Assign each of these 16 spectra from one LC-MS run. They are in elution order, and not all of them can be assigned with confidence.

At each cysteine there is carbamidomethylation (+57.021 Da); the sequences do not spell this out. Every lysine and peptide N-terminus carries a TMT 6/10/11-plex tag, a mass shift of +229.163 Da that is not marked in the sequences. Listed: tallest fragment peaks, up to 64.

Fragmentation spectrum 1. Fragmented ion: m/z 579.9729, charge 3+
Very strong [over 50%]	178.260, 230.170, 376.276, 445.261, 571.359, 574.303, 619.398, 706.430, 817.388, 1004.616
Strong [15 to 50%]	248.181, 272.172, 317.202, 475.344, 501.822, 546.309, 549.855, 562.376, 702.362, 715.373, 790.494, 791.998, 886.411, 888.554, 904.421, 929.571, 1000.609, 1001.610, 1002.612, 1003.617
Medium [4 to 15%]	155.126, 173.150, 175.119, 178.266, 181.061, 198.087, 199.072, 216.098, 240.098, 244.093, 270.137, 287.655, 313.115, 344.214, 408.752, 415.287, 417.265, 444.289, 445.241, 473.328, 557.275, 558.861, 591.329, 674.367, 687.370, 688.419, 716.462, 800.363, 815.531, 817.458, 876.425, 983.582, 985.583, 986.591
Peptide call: SQEQDSQSGSVK (firm)
Bonds covered: 11 of 11
Neutral mass: 1736.897 Da
Identified fragments:
ion	m/z
int(SQ-H2O)	198.087
int(SQ)	216.098
intact tag	230.170
int(QD)	244.093
b1	317.202
y1	376.276
a2	417.265
b2	445.261
y2	475.344
a3	546.309
b3-NH3	557.275
y3	562.376
b3	574.303
y4	619.398
a4	674.367
y5-H2O	688.419
b4	702.362
y5	706.430
b5-NH3	800.363
b5	817.388
y6-NH3	817.458
a6	876.425
b6-H2O	886.411
b6	904.421

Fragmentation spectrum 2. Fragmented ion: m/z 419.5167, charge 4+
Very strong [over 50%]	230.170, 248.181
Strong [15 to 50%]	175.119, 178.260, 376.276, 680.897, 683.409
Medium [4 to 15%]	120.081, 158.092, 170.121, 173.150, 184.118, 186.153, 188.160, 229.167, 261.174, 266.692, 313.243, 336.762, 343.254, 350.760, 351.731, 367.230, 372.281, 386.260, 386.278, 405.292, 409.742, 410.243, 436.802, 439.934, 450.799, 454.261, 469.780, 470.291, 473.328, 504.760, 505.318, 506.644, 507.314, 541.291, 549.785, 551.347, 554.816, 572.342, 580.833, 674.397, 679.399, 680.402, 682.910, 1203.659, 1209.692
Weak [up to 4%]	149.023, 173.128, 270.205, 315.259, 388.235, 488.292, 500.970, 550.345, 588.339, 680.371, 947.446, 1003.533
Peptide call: IKAEQDRK (good)
Bonds covered: 6 of 7
Protein: Caldesmon 1 (A0A8C2LVJ0)
Location: 278-285
Neutral mass: 1674.038 Da
Identified fragments:
ion	m/z
intact tag	230.170
y2^2	266.692
a1	315.259
b1	343.254
b2^2	350.760
y1	376.276
b3^2	386.278
y4^2	388.235
b4^2	450.799
b6^2	572.342

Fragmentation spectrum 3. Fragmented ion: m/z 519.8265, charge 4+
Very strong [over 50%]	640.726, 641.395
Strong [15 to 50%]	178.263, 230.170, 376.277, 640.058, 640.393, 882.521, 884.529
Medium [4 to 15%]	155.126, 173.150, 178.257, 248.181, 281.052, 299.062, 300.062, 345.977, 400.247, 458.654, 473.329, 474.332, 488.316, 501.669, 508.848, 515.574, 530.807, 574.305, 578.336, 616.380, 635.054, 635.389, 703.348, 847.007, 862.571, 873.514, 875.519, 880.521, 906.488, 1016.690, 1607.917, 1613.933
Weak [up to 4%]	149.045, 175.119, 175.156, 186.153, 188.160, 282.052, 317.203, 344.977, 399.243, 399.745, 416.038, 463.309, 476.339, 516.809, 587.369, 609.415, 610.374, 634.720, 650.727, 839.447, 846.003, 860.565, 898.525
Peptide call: SQEEKPSKVK (fair)
Neutral mass: 2075.277 Da
Identified fragments:
ion	m/z
intact tag	230.170
b1	317.203
y1	376.277
y6^3	458.654
y7^3	501.669
y5^2	508.848
prec-NH3^4	515.574
b5^2	530.807
b3	574.305
y9^3	587.369
b4	703.348
y5	1016.690

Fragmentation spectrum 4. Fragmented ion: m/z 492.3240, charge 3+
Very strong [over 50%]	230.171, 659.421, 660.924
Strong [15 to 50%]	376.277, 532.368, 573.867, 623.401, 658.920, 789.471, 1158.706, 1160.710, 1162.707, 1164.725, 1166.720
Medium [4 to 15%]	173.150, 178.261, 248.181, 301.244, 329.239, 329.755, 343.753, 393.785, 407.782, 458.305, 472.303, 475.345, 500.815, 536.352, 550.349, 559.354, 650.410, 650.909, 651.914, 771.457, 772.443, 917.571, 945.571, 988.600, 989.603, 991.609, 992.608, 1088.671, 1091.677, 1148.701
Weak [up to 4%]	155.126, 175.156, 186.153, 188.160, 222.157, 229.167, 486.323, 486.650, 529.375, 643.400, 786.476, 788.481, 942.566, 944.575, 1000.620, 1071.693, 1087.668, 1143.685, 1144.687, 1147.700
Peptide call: VKQEGVK (firm)
Bonds covered: 6 of 6
Neutral mass: 1473.950 Da
Identified fragments:
ion	m/z
intact tag	230.171
a1	301.244
b1	329.239
b2^2	343.753
y1	376.277
b3^2	407.782
b4^2	472.303
y2	475.345
prec-H2O^3	486.323
prec-NH3^3	486.650
b5^2	500.815
y3	532.368
b6^2	550.349
y6^2	573.867
y4-H2O	643.400
y5-H2O	771.457
y5-NH3	772.443
y5	789.471
b5	1000.620

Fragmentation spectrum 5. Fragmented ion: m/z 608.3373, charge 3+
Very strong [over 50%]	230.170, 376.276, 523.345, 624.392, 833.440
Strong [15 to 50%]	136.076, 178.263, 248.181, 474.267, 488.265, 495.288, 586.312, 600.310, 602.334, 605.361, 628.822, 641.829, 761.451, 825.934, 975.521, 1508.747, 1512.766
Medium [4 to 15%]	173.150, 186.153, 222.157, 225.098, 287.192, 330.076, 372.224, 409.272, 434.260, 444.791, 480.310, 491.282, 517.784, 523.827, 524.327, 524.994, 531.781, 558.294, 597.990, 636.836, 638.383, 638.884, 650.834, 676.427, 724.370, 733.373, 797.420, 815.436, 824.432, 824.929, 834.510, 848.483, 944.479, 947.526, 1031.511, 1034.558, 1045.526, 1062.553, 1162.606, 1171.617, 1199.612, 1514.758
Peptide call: AFGRGGAESHTFK (firm)
Bonds covered: 6 of 12
Protein: Cysteine-rich protein 1 (LOC100774651, G3ILM1)
Location: 65-77
Neutral mass: 1821.990 Da
Identified fragments:
ion	m/z
intact tag	230.170
y4-H2O^2	372.224
y1	376.276
b8^2	488.265
y2	523.345
b9^2	531.781
b10^2	600.310
prec-H2O^3	602.334
y3	624.392
b11-H2O^2	641.829
b11^2	650.834
b12^2	724.370
y4	761.451
y5	848.483
a8	947.526
b8	975.521
a9	1034.558
b9-NH3	1045.526
b9	1062.553
y9	1162.606
a10	1171.617
b10	1199.612

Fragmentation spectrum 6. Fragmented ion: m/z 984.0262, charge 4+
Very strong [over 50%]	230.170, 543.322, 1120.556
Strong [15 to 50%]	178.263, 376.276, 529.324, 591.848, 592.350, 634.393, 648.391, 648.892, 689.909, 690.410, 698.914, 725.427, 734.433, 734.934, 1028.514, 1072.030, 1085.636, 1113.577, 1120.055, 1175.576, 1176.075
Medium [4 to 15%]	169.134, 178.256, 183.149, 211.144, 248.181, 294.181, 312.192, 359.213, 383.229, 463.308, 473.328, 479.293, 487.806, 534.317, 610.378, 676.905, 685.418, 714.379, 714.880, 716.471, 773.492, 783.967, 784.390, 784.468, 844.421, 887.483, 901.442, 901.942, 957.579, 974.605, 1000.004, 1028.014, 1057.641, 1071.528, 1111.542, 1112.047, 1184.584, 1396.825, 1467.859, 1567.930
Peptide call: EKGPSQPLTAVQPSGPVNMEASRPEGGYFSK (firm)
Bonds covered: 21 of 30
Neutral mass: 3932.076 Da
Identified fragments:
ion	m/z
int(PL-CO)	183.149
int(PL)	211.144
intact tag	230.170
int(PLT-H2O)	294.181
int(PLT)	312.192
b1	359.213
y1	376.276
int(PLTA)	383.229
y2	463.308
b5^2	479.293
b6-H2O^2	534.317
b6^2	543.322
b7^2	591.848
b7^2+i	592.350
y3	610.378
b8^2	648.391
b8^2+i	648.892
b9-H2O^2	689.909
b9-H2O^2+i	690.410
b9^2	698.914
y11^2	714.379
y11^2+i	714.880
b2	716.471
b10-H2O^2	725.427
b10^2	734.433
b10^2+i	734.934
b3	773.492
b11^2	783.967
b11^2+i	784.468
y13^2	844.421
y6	887.483
y14^2	901.442
y14^2+i	901.942
b5	957.579
y17^2	1028.014
y17^2+i	1028.514
a6	1057.641
y18^2	1071.528
b6	1085.636
y19-NH3^2	1111.542
y19-NH3^2+i	1112.047
y8	1113.577
y19^2	1120.055
y19^2+i	1120.556
y20-NH3^2	1175.576
y20-NH3^2+i	1176.075
b9	1396.825
b10	1467.859

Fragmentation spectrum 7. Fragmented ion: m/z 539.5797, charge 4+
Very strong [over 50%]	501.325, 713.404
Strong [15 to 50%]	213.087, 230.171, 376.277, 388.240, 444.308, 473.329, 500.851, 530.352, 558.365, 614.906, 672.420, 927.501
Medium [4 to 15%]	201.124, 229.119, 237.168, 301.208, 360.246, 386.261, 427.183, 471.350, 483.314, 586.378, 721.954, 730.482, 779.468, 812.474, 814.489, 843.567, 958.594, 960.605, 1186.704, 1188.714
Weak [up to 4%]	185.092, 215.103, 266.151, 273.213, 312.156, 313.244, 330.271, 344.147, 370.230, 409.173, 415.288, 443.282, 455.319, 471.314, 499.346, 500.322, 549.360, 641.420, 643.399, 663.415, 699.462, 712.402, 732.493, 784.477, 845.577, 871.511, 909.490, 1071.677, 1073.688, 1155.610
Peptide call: ASLPDVDLDLKGPK (firm)
Bonds covered: 13 of 13
Neutral mass: 2154.290 Da
Identified fragments:
ion	m/z
int(PD-CO)	185.092
int(SL)	201.124
int(PD)	213.087
int(DV)	215.103
int(DL)	229.119
intact tag	230.171
y2^2	237.168
a1	273.213
b1	301.208
int(PDV)	312.156
int(DLD)	344.147
a2	360.246
b2-H2O	370.230
y1	376.277
b2	388.240
int(KG)	415.288
int(PDVD)	427.183
y4^2	444.308
y2-H2O	455.319
int(LK)	471.350
y2	473.329
b3-H2O	483.314
y5^2	500.851
b3	501.325
y3	530.352
y6-H2O^2	549.360
y6^2	558.365
int(DLK)	586.378
y7^2	614.906
int(DLKG)	643.399
y8-H2O^2	663.415
y8^2	672.420
int(LDLK)	699.462
b5	713.404
y9^2	721.954
y10^2	779.468
a6	784.477
b6	812.474
b7-H2O	909.490
b7	927.501
b9	1155.610

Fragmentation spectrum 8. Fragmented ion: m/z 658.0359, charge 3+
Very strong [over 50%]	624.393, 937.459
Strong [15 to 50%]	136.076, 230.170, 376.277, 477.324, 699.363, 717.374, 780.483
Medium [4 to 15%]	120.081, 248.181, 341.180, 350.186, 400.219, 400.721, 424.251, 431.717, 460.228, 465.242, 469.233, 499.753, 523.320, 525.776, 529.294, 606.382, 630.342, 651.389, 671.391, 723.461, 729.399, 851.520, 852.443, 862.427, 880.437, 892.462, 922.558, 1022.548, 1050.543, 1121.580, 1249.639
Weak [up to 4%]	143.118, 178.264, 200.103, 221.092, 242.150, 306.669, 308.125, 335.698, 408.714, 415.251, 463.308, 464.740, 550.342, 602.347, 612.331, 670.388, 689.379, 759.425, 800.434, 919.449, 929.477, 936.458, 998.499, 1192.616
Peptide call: ANNTSYGLAAGVFTK (firm)
Bonds covered: 13 of 14
Neutral mass: 1971.086 Da
Identified fragments:
ion	m/z
imm. F	120.081
imm. Y	136.076
int(AAG)	200.103
int(YG)	221.092
intact tag	230.170
int(GLA)	242.150
int(SYG)	308.125
y1	376.277
b2	415.251
y2	477.324
b3	529.294
a4	602.347
y3-H2O	606.382
b4-H2O	612.331
y3	624.393
b4	630.342
a5	689.379
b5-H2O	699.363
b5	717.374
y4	723.461
y5	780.483
y6	851.520
a6	852.443
b6-H2O	862.427
b6	880.437
b7-H2O	919.449
y7	922.558
b7	937.459
a8	1022.548
b8	1050.543
b9	1121.580
b10	1192.616
b11	1249.639

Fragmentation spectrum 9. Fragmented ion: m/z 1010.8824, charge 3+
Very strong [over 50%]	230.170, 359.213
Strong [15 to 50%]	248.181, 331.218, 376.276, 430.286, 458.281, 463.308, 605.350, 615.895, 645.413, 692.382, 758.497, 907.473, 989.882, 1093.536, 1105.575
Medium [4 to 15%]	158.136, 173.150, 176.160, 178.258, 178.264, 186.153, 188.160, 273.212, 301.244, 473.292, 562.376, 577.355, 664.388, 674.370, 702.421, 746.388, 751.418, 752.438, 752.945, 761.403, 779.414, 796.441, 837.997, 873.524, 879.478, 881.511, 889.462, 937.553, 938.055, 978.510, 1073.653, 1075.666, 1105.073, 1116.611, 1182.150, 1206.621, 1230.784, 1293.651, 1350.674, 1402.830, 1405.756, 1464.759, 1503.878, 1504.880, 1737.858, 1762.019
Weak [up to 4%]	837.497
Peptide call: EVFSSQADLSGITGDKDLM(ox)VSK (firm)
Bonds covered: 15 of 21
Neutral mass: 3029.625 Da
Identified fragments:
ion	m/z
intact tag	230.170
a1	331.218
b1	359.213
y1	376.276
a2	430.286
b2	458.281
y2	463.308
int(DK)	473.292
y3	562.376
a3	577.355
b3	605.350
y4-CH4SO	645.413
a4	664.388
b4-H2O	674.370
b4	692.382
a5	751.418
y5-CH4SO	758.497
b5-H2O	761.403
b5	779.414
y6-CH4SO	873.524
a6	879.478
b6-H2O	889.462
b6	907.473
b7	978.510
b8	1093.536
b17^2	1105.073
b17^2+i	1105.575
b9	1206.621
y7-CH4SO	1230.784
b10	1293.651
b11	1350.674
y9-CH4SO	1402.830
y10-CH4SO	1503.878
y10-CH4SO+i	1504.880

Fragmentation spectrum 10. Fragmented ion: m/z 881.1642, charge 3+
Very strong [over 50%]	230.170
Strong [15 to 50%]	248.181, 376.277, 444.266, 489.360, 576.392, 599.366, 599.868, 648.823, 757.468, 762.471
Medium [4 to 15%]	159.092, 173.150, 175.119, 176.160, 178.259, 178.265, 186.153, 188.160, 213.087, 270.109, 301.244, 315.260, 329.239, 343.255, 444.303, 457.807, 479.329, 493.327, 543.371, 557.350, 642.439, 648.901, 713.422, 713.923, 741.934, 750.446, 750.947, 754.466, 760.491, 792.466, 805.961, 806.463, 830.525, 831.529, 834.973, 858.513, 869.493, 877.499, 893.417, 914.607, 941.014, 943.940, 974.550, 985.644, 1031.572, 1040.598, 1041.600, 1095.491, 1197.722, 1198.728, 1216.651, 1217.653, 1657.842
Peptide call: VDIKAPDVEGQGPDWSLK (firm)
Bonds covered: 16 of 17
Neutral mass: 2640.471 Da
Identified fragments:
ion	m/z
imm. W	159.092
int(PD)	213.087
intact tag	230.170
int(GPD)	270.109
a1	301.244
b1	329.239
y1	376.277
b2	444.266
b4^2	457.807
y2	489.360
b5^2	493.327
b3	557.350
y3	576.392
b7^2	599.366
b7^2+i	599.868
b8^2	648.901
b9^2	713.422
b9^2+i	713.923
b10^2	741.934
y4	762.471
b11^2	805.961
y5	877.499
b4	914.607
y6	974.550
b5	985.644
y7	1031.572
b7	1197.722
b7+i	1198.728
y9	1216.651
y9+i	1217.653

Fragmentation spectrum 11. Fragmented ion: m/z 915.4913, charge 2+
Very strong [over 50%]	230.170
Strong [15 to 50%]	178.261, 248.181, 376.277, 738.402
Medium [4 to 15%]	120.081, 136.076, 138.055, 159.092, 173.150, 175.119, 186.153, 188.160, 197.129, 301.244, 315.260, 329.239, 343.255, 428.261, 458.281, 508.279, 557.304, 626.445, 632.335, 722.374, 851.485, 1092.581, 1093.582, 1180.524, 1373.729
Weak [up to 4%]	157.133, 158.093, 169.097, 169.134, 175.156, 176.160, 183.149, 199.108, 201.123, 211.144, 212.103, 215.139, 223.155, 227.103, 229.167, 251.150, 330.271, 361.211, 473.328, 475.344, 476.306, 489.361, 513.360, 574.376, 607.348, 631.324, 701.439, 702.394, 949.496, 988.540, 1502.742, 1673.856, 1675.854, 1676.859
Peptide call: VFFDLHIGDEPVGR (firm)
Bonds covered: 8 of 13
Protein: Peptidyl-prolyl cis-trans isomerase (Ppib, G3H533)
Location: 46-59
Neutral mass: 1828.968 Da
Identified fragments:
ion	m/z
imm. F	120.081
y1-NH3	158.093
y1	175.119
intact tag	230.170
a1	301.244
b1	329.239
y4	428.261
b2	476.306
y5	557.304
b4	738.402
b5	851.485
b6	988.540
y10	1092.581

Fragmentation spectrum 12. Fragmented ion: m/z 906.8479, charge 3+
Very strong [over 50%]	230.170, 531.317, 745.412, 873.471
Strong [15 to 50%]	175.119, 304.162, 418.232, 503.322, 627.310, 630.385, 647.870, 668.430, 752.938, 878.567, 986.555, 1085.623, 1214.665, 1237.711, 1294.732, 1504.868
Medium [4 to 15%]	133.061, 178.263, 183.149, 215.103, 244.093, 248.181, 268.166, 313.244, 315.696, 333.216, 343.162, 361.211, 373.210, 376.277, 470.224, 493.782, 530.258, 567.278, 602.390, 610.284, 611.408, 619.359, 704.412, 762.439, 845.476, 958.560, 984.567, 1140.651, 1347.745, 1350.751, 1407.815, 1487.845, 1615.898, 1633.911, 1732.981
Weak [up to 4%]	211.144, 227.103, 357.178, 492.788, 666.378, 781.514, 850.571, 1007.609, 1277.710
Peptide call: MGLVDQLVEPLGPGVKPPEER (firm)
Bonds covered: 18 of 20
Protein: Trifunctional enzyme subunit alpha, mitochondrial (Hadha, G3GXQ3)
Location: 215-235
Neutral mass: 2717.522 Da
Identified fragments:
ion	m/z
y1	175.119
int(PL-CO)	183.149
int(PL)	211.144
int(VD)	215.103
int(EP)	227.103
intact tag	230.170
int(DQ)	244.093
int(PLG)	268.166
y2	304.162
a1	333.216
int(VDQ)	343.162
int(DQL)	357.178
b1	361.211
b2	418.232
y6^2	492.788
a3	503.322
y4	530.258
b3	531.317
a4	602.390
y5-NH3	610.284
int(PGVK)	611.408
y9^2	619.359
y5	627.310
b4	630.385
y10^2	647.870
y11^2	704.412
b5	745.412
y12^2	752.938
a6	845.476
b6	873.471
a7	958.560
y6	984.567
b7	986.555
b8	1085.623
y8	1140.651
b9	1214.665
y9	1237.711
y10-NH3	1277.710
y10	1294.732
y11	1407.815
y12-NH3	1487.845
y12	1504.868
y13-H2O	1615.898
y13	1633.911
y14	1732.981

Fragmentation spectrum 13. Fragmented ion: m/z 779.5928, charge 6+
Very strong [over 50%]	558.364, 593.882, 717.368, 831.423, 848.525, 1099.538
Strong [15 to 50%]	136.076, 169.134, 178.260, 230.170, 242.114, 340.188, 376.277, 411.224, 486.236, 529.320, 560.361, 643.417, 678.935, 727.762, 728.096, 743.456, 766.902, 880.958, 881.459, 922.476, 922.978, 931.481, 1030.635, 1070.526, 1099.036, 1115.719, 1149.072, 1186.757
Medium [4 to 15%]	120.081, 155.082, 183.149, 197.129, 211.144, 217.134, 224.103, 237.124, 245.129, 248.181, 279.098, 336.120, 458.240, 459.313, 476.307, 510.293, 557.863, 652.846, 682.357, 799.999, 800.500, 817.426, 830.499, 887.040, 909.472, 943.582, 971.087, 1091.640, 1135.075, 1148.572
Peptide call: FVPREEGPYEVEVTYDGVPVPGSPFPLEAVAPTKPSK (firm)
Bonds covered: 21 of 36
Neutral mass: 4671.513 Da
Identified fragments:
ion	m/z
imm. F	120.081
imm. Y	136.076
int(GP)	155.082
int(VP-CO)	169.134
int(PL-CO)	183.149
int(VP)	197.129
int(PL)	211.144
int(PF-CO)	217.134
int(PGS-H2O)	224.103
intact tag	230.170
int(PGS)	242.114
int(PF)	245.129
int(YD)	279.098
int(YDG)	336.120
int(PLE)	340.188
y1	376.277
int(PLEA)	411.224
y4^2	459.313
b2	476.307
int(PGSPF)	486.236
int(PLEAV)	510.293
y6^2	558.364
y3	560.361
y7^2	593.882
y8^2	643.417
b9^2	652.846
y9^2	678.935
b10^2	717.368
y17^3	727.762
y17^3+i	728.096
y10^2	743.456
b11^2	766.902
y11^2	799.999
y11^2+i	800.500
b12^2	831.423
y12^2	848.525
b13^2	880.958
b13^2+i	881.459
b14-H2O^2	922.476
b14-H2O^2+i	922.978
b14^2	931.481
b16^2	1070.526
b17^2	1099.036
b17^2+i	1099.538
y6	1115.719
b18^2	1148.572
b18^2+i	1149.072
y7	1186.757

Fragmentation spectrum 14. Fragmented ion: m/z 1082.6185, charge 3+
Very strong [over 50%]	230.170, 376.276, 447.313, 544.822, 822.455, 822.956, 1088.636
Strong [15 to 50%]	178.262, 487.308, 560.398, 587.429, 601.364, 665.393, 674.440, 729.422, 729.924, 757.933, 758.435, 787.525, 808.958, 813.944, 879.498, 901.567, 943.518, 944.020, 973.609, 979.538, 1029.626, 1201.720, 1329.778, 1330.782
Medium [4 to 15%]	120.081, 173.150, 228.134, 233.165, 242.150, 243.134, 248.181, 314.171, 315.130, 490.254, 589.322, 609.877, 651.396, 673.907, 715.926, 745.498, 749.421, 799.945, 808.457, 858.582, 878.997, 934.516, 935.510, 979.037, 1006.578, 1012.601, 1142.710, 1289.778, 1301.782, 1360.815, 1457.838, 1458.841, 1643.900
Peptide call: KGTIDDLQQGELEAFIQNLNLAK (firm)
Bonds covered: 21 of 22
Protein: CCAAT/enhancer-binding protein zeta (Cebpz, G3HX93)
Location: 73-95
Neutral mass: 3244.834 Da
Identified fragments:
ion	m/z
imm. F	120.081
int(NL)	228.134
intact tag	230.170
int(LQ)	242.150
int(EL)	243.134
int(LEA)	314.171
int(QGE)	315.130
y1	376.276
y2	447.313
b5^2	487.308
b6^2	544.822
y3	560.398
b1	587.429
b7^2	601.364
b8^2	665.393
y4	674.440
b9^2	729.422
b9^2+i	729.924
b3	745.498
b10-NH3^2	749.421
b10^2	757.933
b10^2+i	758.435
y5	787.525
b11-NH3^2	813.944
b11^2	822.455
b11^2+i	822.956
b4	858.582
b12^2	878.997
b12^2+i	879.498
y6	901.567
b13-H2O^2	934.516
b13^2	943.518
b13^2+i	944.020
b5	973.609
b14^2	979.037
b14^2+i	979.538
y7-NH3	1012.601
y7	1029.626
b6	1088.636
y8	1142.710
b7	1201.720
y9	1289.778
a8	1301.782
b8	1329.778
b8+i	1330.782
y10	1360.815
b9	1457.838
b9+i	1458.841
b11	1643.900

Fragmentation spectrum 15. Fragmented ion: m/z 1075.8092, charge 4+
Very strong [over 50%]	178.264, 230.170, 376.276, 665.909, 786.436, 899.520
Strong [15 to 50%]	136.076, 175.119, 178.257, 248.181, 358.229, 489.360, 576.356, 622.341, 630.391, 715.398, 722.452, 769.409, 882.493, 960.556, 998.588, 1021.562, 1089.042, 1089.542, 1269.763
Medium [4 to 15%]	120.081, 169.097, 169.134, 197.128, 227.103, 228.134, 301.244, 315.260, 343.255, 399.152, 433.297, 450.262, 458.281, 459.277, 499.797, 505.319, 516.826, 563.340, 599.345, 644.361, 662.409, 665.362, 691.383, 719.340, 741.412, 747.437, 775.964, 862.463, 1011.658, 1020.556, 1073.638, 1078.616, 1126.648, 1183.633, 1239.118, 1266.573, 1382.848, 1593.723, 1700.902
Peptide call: VEWAALVQAADTLNLAEVPKEPTEGYEHDETFLR (good)
Bonds covered: 12 of 33
Neutral mass: 4299.208 Da
Identified fragments:
ion	m/z
imm. F	120.081
imm. Y	136.076
y1	175.119
intact tag	230.170
a1	301.244
b2	458.281
b3	644.361
y5	665.362
b4	715.398
b5	786.436
b6	899.520
b7	998.588
y16^2	1089.042
y16^2+i	1089.542
b8	1126.648
y10	1266.573
y13	1593.723

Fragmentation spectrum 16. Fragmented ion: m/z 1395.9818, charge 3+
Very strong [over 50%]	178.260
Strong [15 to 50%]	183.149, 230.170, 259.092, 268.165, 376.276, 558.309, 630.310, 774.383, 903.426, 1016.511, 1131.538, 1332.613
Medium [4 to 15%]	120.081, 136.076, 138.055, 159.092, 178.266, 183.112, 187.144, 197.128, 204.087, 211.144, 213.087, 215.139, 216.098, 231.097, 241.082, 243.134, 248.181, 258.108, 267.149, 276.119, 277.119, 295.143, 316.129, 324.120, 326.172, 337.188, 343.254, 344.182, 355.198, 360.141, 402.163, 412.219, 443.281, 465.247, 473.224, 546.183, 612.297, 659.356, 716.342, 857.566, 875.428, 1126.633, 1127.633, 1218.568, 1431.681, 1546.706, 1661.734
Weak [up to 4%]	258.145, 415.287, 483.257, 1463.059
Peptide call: GGVDTDELDSNVDDWEEETIEFFVTEEIIPLGSQE (good)
Bonds covered: 14 of 34
Neutral mass: 4184.924 Da
Identified fragments:
ion	m/z
imm. F	120.081
imm. W	159.092
int(IP-CO)	183.149
int(TI-CO)	187.144
int(TI-H2O)	197.128
int(IP)	211.144
int(ET-H2O)	213.087
int(TI)	215.139
int(SQ)	216.098
intact tag	230.170
int(ET)	231.097
int(EL)	243.134
y2-H2O	258.108
int(LGS)	258.145
y2-NH3	259.092
int(FF-CO)	267.149
int(PLG)	268.165
y2	276.119
int(EF)	277.119
int(FF)	295.143
int(WE)	316.129
int(ETI-H2O)	326.172
int(ETI)	344.182
int(PLGS)	355.198
int(EET)	360.141
y4-H2O	402.163
a3	415.287
b3	443.281
int(EETI)	473.224
int(PLGSQ)	483.257
int(DDWE)	546.183
b4	558.309
y6-H2O	612.297
y6	630.310
b5	659.356
b6	774.383
a7	875.428
b7	903.426
b8	1016.511
b9	1131.538
b10	1218.568
b11	1332.613
b12	1431.681
b13	1546.706
b14	1661.734

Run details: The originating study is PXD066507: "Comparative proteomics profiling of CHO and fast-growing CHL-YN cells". The sample was taken from Cricetulus griseus. RIPA lysis, DTT/iodoacetamide, SP3 cleanup, on-bead trypsin digestion, TMT10plex labelling, pooling, basic reversed-phase fractionation into 24 fractions; nanoLC C18 90 min gradient, Orbitrap Fusion Lumos, data-dependent top-15 HCD MS2. Experimental condition: tmt channels: CHO-K1-IgG cells, CHL-YN-IgG cells, lung tissue (triplicates); fraction: 12. The peptides result from digestion with trypsin. The instrument in this experiment was Orbitrap Fusion Lumos; ions were fragmented by HCD.